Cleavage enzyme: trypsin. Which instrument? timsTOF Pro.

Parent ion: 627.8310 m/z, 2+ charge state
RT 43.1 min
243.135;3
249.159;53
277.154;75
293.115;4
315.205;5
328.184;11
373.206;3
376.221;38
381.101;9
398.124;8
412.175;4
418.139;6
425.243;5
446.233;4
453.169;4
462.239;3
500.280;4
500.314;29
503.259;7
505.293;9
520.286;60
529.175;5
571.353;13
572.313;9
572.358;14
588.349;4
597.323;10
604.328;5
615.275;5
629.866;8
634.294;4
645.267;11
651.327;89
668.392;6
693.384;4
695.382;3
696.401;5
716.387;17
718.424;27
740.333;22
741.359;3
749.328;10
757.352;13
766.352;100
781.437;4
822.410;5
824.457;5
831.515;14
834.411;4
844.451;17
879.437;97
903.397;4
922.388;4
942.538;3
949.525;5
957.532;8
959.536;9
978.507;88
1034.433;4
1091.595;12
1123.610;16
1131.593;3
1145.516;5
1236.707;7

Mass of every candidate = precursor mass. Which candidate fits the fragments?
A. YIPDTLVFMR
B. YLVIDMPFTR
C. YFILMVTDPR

B.

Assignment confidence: near certain, 99%
Ions assigned:
a2: 249.159
b2: 277.154
int VID: 328.184
b3: 376.221
y4-17: 503.259
y4: 520.286
b5: 604.328
y5-17: 634.294
y5: 651.327
y6-17: 749.328
y6: 766.352
y7: 879.437
y8: 978.507
y9: 1091.595